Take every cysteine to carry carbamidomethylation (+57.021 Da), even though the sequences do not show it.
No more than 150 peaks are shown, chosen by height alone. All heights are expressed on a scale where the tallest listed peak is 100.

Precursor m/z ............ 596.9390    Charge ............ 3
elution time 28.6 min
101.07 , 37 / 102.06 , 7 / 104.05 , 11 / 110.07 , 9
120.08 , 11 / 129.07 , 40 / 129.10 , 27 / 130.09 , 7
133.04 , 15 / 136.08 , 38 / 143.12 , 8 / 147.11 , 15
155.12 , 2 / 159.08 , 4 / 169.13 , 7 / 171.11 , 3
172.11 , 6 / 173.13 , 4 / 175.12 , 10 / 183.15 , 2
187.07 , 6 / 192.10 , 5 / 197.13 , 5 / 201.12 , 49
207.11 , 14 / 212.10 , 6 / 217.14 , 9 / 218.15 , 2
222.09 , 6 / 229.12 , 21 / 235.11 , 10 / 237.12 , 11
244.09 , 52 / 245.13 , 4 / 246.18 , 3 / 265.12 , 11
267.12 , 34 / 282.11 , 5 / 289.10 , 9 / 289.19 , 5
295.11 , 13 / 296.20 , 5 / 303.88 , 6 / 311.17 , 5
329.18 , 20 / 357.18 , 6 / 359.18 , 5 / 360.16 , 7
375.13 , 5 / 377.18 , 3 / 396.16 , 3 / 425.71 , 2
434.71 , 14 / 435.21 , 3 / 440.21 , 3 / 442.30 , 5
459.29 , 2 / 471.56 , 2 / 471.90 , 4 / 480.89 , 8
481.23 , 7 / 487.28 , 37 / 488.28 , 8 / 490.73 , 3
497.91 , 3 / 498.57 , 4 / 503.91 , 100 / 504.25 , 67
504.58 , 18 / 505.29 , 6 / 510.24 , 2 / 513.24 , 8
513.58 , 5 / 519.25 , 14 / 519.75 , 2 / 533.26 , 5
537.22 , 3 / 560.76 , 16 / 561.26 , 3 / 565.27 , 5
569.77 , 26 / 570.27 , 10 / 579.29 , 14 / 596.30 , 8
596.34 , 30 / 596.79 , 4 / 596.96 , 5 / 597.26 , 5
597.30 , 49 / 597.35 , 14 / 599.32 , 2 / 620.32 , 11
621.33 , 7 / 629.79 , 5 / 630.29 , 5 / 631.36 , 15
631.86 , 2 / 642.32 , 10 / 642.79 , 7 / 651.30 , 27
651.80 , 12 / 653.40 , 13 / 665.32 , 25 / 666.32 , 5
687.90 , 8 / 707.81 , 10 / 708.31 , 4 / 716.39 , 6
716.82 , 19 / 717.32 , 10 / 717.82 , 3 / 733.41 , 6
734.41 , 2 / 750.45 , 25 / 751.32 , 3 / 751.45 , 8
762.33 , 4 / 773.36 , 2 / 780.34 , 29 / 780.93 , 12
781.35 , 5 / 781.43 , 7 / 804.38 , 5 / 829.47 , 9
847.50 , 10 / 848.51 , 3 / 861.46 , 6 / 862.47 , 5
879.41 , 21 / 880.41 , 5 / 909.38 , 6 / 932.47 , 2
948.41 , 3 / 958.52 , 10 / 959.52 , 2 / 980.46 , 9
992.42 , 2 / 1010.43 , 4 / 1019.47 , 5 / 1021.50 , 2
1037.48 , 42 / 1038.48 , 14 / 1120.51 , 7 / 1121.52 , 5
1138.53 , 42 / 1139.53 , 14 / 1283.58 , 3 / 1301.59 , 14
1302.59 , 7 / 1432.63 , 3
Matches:
1. GADIMYTGTVDCW[+15.9949]RK [0.75]
Fragment ions: a2 = 101.07, imm M = 104.05, b2 = 129.07, y1-H2O = 129.10, y1-NH3 = 130.09, imm C(cam) = 133.04, imm Y = 136.08, y1 = 147.11, TG internal = 159.08, TV-CO internal = 173.13, AD internal = 187.07, TV internal = 201.12, IM-CO internal = 217.14, DI internal = 229.12, YT-CO internal = 237.12, b3 = 244.09, IM internal = 245.13, YT internal = 265.12, MY-CO internal = 267.12, MY internal = 295.11, a4 = 329.18, b4 = 357.18, W[+15.9949]R internal = 359.18, DIM internal = 360.16, VDC internal = 375.13, MYT internal = 396.16, y6²⁺ = 440.21, y3-H2O = 487.28, y3-H2O iso1 = 488.28, y7²⁺ = 490.73, y8-H2O²⁺ = 510.24, y8²⁺ = 519.25, y8²⁺ iso1 = 519.75, y9-H2O²⁺ = 560.76, y9-H2O²⁺ iso1 = 561.26, y9²⁺ = 569.77, y9²⁺ iso1 = 570.27, y10²⁺ = 651.30, y10²⁺ iso1 = 651.80, y4 = 665.32, y4 iso1 = 666.32, y11-H2O²⁺ = 707.81, y11-H2O²⁺ iso1 = 708.31, y11²⁺ = 716.82, y11²⁺ iso1 = 717.32, y11²⁺ iso2 = 717.82, y5-H2O = 762.33, y12²⁺ = 773.36, y5 = 780.34, y5 iso1 = 781.35, y6 = 879.41, y6 iso1 = 880.41, y7 = 980.46, y8-H2O = 1019.47, y8 = 1037.48, y8 iso1 = 1038.48, y9-H2O = 1120.51, y9-H2O iso1 = 1121.52, y9 = 1138.53, y9 iso1 = 1139.53, y10-H2O = 1283.58, y10 = 1301.59, y10 iso1 = 1302.59, y11 = 1432.63

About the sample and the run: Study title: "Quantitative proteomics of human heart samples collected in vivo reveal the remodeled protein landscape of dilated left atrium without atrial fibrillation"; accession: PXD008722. The material is from Homo sapiens. Sample details: material: right atrium biopsy; clinical group: mitral valve regurgitation; fraction: 9. Proteolytic enzyme: trypsin. Fragmentation: HCD; instrument: Q Exactive.